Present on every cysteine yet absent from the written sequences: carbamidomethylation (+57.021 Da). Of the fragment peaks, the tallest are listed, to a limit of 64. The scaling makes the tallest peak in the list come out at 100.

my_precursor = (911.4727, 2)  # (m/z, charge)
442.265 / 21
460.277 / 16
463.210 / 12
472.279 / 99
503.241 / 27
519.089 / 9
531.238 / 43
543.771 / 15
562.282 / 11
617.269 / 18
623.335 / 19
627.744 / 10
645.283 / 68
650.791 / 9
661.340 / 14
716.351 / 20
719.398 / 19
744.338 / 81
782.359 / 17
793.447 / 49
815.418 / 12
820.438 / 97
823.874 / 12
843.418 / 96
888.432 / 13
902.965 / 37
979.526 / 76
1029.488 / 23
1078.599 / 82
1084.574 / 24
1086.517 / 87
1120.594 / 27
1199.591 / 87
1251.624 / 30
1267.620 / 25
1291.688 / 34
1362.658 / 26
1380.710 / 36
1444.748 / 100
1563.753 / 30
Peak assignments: [(460.277, "y4"), (623.335, "y5"), (793.447, "y7"), (979.526, "y8"), (1078.599, "y9"), (1291.688, "y11"), (820.438, "y15^2"), (531.238, "b6"), (645.283, "b7"), (744.338, "b8"), (843.418, "b9"), (1029.488, "b10"), (1086.517, "b11"), (1199.591, "b12"), (1362.658, "b13"), (442.265, "y4-H2O"), (719.398, "y6-NH3"), (716.351, "a8"), (815.418, "a9"), (902.965, "p-NH3^2")]
ID: (-17.03)-QAPGGHNVVWGLYEALK [99%]
Molecular formula: C85H124N22O23 | Calculated monoisotopic mass: 1820.9210 Da | Precursor error: +5.4 ppm | Matched intensity: 65% | Cleavages seen: 9 of 16 | Measured neutral mass: 1820.931 Da | Order not shown by the fragments: Q1-A2, P3-H6, E14-K17

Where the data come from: The material is from Arabidopsis thaliana. Sample details: material: rosette leaf, StrepTactin affinity eluate. Cleavage enzyme: trypsin. MS/MS acquired on Q Exactive.